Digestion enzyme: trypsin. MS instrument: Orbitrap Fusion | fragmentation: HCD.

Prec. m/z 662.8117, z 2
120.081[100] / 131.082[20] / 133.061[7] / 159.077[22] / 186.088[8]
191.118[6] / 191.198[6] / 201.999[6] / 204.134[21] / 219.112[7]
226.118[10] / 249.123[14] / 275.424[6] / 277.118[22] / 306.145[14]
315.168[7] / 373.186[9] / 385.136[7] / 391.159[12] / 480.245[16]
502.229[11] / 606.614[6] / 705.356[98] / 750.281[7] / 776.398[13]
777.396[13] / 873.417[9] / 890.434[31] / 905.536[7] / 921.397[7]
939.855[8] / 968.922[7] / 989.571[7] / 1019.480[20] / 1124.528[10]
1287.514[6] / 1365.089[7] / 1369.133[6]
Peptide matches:
* SAFENAPQFEGK	0.99
Mods: none
Chemical formula: C59H85N15O20
Monoisotopic mass: 1323.6095 Da
Mass error: -0.5 ppm
Backbone bonds with an ion: 7 of 11
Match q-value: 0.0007
Observed mass: 1323.609 Da
Interpreted peaks:
120.081,Imm-F
131.082,a2
159.077,b2
186.088,NA internal
191.118,AF-CO internal
204.134,y2
219.112,AF internal
226.118,PQ internal
249.123,FE-CO internal
277.118,FE internal
306.145,b3
315.168,y3-H2O
373.186,PQF internal
391.159,FEN internal
480.245,y4
502.229,PQFE internal
705.356,y6
776.398,y7
777.396,y7 13C
873.417,y8-NH3
890.434,y8
1019.480,y9